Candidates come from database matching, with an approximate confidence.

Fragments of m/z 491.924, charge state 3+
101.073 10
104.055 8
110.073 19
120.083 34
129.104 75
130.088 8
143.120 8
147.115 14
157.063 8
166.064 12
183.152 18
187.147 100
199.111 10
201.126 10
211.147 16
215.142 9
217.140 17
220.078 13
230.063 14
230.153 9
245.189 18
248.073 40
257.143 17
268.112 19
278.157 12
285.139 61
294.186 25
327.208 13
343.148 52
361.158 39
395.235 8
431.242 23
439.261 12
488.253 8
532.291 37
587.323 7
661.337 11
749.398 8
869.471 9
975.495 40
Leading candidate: TIFHPEN(+0.98)GSVIMK, moderate
Labelled peaks: {"187.147": "a2", "129.104": "y1-H2O", "975.495": "y9", "120.083": "Imm-F", "431.242": "int SVIM", "110.073": "Imm-H", "147.115": "y1", "278.157": "y2", "215.142": "b2", "104.055": "Imm-M", "749.398": "y7", "130.088": "y1-NH3", "488.253": "y9++"}

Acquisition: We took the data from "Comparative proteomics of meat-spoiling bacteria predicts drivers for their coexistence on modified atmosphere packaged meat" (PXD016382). Recorded for this sample: material: bacterial cells; medium: meat simulation medium; time: exponential growth phase. Digestion: trypsin. Instrument: Q Exactive HF-X, HCD.